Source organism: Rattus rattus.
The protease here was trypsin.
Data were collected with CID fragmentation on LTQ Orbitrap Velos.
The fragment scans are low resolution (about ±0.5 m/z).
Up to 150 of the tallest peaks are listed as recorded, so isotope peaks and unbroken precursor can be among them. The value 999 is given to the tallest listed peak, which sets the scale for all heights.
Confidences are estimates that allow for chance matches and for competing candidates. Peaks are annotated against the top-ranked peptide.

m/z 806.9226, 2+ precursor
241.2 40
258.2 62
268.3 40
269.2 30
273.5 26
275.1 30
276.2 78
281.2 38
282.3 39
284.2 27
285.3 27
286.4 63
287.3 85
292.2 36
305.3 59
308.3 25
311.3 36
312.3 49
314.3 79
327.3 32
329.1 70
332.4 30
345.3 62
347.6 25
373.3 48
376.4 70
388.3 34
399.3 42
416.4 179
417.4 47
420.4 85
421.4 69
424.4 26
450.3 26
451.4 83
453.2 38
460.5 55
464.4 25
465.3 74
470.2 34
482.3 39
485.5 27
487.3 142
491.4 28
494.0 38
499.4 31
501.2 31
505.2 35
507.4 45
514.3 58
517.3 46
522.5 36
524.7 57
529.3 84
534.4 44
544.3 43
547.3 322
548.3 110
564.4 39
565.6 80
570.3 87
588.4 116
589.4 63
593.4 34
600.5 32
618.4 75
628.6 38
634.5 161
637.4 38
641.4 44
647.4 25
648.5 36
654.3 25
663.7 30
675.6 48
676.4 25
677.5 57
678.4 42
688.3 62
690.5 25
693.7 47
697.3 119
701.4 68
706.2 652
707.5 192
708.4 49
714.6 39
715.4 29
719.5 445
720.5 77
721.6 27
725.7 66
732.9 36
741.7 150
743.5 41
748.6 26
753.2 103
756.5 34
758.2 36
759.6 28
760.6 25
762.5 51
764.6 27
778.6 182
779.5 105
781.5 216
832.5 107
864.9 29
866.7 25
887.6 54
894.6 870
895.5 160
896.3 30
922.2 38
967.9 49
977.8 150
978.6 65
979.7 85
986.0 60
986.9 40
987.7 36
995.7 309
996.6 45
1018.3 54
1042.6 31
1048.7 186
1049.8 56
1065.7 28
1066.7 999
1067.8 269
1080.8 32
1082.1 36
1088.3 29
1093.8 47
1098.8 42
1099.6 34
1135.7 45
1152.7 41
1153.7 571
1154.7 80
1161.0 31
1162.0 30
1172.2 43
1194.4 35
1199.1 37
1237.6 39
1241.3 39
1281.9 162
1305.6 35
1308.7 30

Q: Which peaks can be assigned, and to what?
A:
- y(3)-H2O, 314.3
- y(3), 332.4
- b(1), 376.4
- b(2)-H2O, 487.3
- y(5)-H2O, 529.3
- y(5), 547.3
- y(5) isotope, 548.3
- y(6)-H2O, 600.5
- y(6), 618.4
- b(3), 634.5
- y(7), 719.5
- y(7) isotope, 720.5
- b(4), 781.5
- y(8), 832.5
- b(5), 894.6
- b(5) isotope, 895.5
- y(9), 979.7
- b(6), 995.7
- b(6) isotope, 996.6
- b(7)-H2O, 1048.7
- b(7)-H2O isotope, 1049.8
- b(7), 1066.7
- b(7) isotope, 1067.8
- b(8)-H2O, 1135.7
- b(8), 1153.7
- b(8) isotope, 1154.7
- b(9), 1281.9

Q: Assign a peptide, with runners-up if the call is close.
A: [+304.2054]-AEEFLTASQEAL
Probability correct: 99%

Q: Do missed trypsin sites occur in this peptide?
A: None present.

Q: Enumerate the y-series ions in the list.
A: y3, y5, y6, y7, y8 and y9.

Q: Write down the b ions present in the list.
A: b1, b3, b4, b5, b6, b7, b8 and b9.